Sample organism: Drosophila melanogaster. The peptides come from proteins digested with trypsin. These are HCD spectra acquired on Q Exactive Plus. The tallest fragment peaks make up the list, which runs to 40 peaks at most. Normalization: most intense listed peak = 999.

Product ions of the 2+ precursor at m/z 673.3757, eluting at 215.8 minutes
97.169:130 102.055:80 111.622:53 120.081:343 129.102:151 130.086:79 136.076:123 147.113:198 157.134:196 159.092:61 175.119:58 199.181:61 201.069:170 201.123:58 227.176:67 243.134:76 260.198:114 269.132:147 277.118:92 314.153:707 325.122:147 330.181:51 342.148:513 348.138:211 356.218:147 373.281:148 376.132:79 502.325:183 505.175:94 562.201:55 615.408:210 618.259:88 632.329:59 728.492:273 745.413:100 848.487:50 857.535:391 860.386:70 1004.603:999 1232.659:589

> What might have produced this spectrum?
IC[+125.0477]FELLELLK
How sure: confident, 99%

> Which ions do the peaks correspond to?
y8 (1004.603), a2 (314.153), y9 (1232.659), b2 (342.148), y7 (857.535), imm(F) (120.081), y6 (728.492), int. C[+125.0477]F-28 (348.138), y5 (615.408), y1 (147.113), y4 (502.325), y1-18 (129.102), y3 (373.281), int. ELL (356.218), y2 (260.198), int. C[+125.0477]FE (505.175), int. FE (277.118), b4 (618.259), imm(E) (102.055), int. C[+125.0477]F (376.132), y1-17 (130.086), int. EL (243.134), int. LL (227.176), int. LL-28 (199.181)